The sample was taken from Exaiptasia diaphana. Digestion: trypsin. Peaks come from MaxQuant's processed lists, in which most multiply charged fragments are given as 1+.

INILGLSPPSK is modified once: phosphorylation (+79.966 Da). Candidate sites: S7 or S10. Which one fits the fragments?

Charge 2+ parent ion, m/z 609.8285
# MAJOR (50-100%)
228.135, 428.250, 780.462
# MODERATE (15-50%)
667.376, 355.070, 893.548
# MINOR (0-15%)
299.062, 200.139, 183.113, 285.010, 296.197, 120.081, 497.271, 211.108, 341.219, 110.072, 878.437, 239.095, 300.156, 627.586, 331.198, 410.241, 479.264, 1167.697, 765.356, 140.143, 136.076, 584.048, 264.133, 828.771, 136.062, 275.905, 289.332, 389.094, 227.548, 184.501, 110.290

The modification sits at S7, so the peptide is INILGLS(ph)PPSK. Placement on S7 fits y3 at 331.198 and y4 at 428.250; placement on S10 does not.

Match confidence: 99%
Interpreted peaks:
m/z 331.198: y3
m/z 428.250: y4
m/z 765.356: y7
m/z 878.437: y8
m/z 228.135: b2
m/z 341.219: b3
m/z 410.241: y4-H2O
m/z 497.271: y5-H3PO4
m/z 667.376: y7-H3PO4
m/z 780.462: y8-H3PO4
m/z 893.548: y9-H3PO4
m/z 211.108: b2-NH3
m/z 200.139: a2